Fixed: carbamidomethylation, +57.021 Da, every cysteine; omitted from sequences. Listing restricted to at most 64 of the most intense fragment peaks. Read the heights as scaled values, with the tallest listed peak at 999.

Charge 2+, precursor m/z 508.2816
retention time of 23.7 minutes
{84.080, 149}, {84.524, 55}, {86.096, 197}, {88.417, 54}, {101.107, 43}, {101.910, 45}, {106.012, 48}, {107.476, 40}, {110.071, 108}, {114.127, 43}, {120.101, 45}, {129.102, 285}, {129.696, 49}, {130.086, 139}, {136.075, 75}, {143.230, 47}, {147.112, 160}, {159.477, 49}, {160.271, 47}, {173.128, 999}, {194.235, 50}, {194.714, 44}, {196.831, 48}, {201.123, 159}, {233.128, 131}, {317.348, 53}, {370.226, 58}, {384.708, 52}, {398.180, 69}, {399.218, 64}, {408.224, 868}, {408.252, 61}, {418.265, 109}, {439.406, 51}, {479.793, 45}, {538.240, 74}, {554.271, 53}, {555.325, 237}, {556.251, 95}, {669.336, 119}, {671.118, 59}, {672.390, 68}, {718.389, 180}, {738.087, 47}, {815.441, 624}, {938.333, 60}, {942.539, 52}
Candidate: SLPYHGTIK
Match probability: 0.99
Other contenders: n/a
PTMs: none
Chemical formula: C47H74N12O13
Monoisotopic mass: 1014.5498 Da
Matched intensity: 75%
Backbone bonds with an ion: 5 of 8
Observed mass: 1014.549 Da
Peak identities:
ion	m/z
immonium K-NH3	84.08
immonium L/I	86.10
immonium K	101.11
immonium H	110.07
y1-H2O	129.10
y1-NH3	130.09
immonium Y	136.08
y1	147.11
a2	173.13
b2	201.12
int PYH	398.18
y7-H2O++	399.22
y7++	408.22
y4	418.27
y5	555.33
int PYHGT	556.25
int PYHGTI	669.34
y6	718.39
y7	815.44

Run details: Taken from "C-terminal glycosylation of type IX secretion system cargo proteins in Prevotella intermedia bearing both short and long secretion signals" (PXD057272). The sample material stems from Prevotella intermedia ATCC 25611 = DSM 20706. Recorded for this sample: strain: ATCC 25611; medium: brain-heart infusion and tryptic soy broth with hemin, vitamin K and cysteine; time: 24 h growth. Proteolytic enzyme: trypsin. The spectra were recorded on Orbitrap Fusion Lumos.